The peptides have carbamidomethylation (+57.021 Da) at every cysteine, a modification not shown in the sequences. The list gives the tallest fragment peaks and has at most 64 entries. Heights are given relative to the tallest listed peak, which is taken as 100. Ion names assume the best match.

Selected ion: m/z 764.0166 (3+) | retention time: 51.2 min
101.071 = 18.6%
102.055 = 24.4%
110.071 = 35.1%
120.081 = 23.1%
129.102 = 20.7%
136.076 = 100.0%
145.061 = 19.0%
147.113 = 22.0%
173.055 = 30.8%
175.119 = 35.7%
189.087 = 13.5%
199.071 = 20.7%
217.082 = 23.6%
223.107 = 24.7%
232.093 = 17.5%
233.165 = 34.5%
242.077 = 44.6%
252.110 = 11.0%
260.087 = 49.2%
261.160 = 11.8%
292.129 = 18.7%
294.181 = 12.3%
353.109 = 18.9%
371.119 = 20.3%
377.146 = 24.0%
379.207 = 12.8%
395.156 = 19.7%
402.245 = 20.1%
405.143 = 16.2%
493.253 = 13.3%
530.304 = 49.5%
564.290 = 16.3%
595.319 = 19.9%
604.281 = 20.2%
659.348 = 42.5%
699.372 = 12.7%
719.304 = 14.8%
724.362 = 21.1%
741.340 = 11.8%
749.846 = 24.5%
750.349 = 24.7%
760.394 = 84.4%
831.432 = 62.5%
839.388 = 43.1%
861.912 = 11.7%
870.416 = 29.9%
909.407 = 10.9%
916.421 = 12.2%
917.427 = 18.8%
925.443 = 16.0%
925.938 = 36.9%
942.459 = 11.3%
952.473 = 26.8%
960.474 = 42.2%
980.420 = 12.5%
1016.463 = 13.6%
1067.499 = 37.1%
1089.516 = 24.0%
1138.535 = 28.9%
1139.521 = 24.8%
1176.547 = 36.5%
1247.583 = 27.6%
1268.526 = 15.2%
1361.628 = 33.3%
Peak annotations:
mz,ion
175.119,y1 +R
402.245,y3 +NI
530.304,y4 +Q
659.348,y5 +E
760.394,y6 +T
831.432,y7 +A
960.474,y8 +E
1089.516,y9 +E
1176.547,y10 +S
1247.583,y11 +A
1361.628,y12 +N
749.846,y13(2+) +H
870.416,y16(2+) +GAL
173.055,b2 +N[Deamidated]G
260.087,b3 +S
942.459,y8-H2O
741.340,y13-NH3(2+)
861.912,y16-NH3(2+)
925.443,y17-H2O(2+)
925.938,y17-NH3(2+)
242.077,b3-H2O
405.143,b4-H2O
145.061,a2
232.093,a3
189.087,internal SE-CO
199.071,internal SE-H2O
217.082,internal SE
252.110,internal HN
292.129,internal YQ
379.207,internal GALH
101.071,imm(Q)
102.055,imm(E)
110.071,imm(H)
136.076,imm(Y)
750.349,y13(2+) M+1
Peptide call: N[Deamidated]GSYQGALHNASEEATEQNIR
Est. probability: 98%
Alternatives: nothing close
PTMs: deamidation on N1; Calculated mass: 2289.0258 Da; Matched intensity: 65%; Bonds covered: 15 of 20; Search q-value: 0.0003; Source protein: Ral GTPase-activating protein subunit alpha-1 (RALGAPA1, Q6GYQ0); Position in protein: 501-521; Species: Homo sapiens; Precursor neutral mass: 2289.028 Da; Residues the ladder does not order: N1-G2, Y4-Q5, G6-L8, N19-I20

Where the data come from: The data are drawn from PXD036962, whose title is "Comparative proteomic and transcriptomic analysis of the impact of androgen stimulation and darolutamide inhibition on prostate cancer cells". The sample was prepared from Homo sapiens. The sample: strain: VCaP; material: prostate cancer cell line. Proteolysis: trypsin. Fragmentation was carried out by HCD, with Q Exactive Plus as the instrument.